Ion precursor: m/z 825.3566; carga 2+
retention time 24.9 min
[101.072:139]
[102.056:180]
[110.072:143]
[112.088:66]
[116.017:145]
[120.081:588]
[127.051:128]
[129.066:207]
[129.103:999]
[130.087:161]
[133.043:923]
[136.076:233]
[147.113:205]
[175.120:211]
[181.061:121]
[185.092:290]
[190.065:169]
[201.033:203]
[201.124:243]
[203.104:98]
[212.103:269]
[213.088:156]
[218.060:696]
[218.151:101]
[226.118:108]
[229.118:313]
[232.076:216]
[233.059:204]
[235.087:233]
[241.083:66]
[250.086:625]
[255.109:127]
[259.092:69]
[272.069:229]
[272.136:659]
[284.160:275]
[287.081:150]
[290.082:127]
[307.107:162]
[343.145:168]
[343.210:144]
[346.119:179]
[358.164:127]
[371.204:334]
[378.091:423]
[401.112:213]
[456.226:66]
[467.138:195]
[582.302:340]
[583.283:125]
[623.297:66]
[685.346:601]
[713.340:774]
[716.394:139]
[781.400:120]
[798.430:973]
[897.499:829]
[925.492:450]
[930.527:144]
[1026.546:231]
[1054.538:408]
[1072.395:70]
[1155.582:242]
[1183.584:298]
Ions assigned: 250.09 [y2 +C[Carbamidomethyl]A], 307.11 [y3 +G], 467.14 [y4 +C[Carbamidomethyl]], 272.14 [b2 +RD], 371.20 [b3 +V], 582.30 [b5 +PN], 713.34 [b6 +M], 925.49 [b8 +IV], 1054.54 [b9 +E], 1183.58 [b10 +E], 232.08 [y2-H2O], 255.11 [b2-NH3], 583.28 [b10-H2O++], 343.21 [a3], 685.35 [a6], 897.50 [a8], 1026.55 [a9], 1155.58 [a10], 343.15 [internal PNM], 358.16 [internal VEE], 378.09 [internal C[Carbamidomethyl]GC[Carbamidomethyl]], 456.23 [internal PNMI], 102.06 [imm E], 112.09 [imm R-NH3], 133.04 [imm C(cam)]
Shortlist: {"RDVPNMIVEEC[Carbamidomethyl]GC[Carbamidomethyl]A": 0.99}
PTMs: carbamidomethylation on C11 and carbamidomethylation on C13
Formula: C65H108N20O24S3
Mass error: -1.3 ppm
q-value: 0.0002
Protein: Inhibin beta B chain (INHBB, P09529)
Position in protein: 394-407
Species: Homo sapiens
Observed mass: 1648.699 Da
Order not fixed by the main ion series: R1-D2, P4-N5, I7-V8, C13-A14

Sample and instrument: Species: Homo sapiens. Digestion of the proteins employed trypsin. Spectra were recorded on Q Exactive using HCD fragmentation.